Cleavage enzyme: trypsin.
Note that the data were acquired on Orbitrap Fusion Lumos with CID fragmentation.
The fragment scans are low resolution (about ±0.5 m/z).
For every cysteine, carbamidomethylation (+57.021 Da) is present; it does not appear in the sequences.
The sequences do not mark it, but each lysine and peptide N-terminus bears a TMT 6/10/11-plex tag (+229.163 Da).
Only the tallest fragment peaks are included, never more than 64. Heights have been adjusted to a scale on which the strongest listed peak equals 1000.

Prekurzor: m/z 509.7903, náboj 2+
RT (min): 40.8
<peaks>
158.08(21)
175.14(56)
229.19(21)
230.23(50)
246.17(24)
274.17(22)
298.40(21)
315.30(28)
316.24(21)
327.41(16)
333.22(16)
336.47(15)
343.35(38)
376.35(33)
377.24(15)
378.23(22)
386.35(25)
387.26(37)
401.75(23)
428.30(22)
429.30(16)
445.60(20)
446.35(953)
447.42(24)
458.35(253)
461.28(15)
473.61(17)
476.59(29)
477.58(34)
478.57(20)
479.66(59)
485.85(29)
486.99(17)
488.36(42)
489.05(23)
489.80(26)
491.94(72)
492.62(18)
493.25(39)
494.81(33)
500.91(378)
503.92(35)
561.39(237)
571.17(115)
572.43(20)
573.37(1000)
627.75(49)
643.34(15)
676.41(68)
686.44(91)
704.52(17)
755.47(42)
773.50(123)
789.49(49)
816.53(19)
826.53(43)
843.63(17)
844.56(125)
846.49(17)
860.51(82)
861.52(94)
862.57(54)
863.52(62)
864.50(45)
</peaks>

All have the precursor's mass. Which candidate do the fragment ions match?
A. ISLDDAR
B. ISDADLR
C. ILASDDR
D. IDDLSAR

Answer: D

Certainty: almost certain, 99%
Peaks accounted for: y1 (175.14); y2 (246.17); y3 (333.22); y4 (446.35); y5 (561.39); y6 (676.41); b1 (343.35); b2 (458.35); b3 (573.37); b4 (686.44); b5 (773.50); b6 (844.56); y1-NH3 (158.08); y2-NH3 (229.19); y4-H2O (428.30); b5-H2O (755.47); b6-H2O (826.53); precursor-H2O²⁺ (500.91); y4 M+1 (447.42)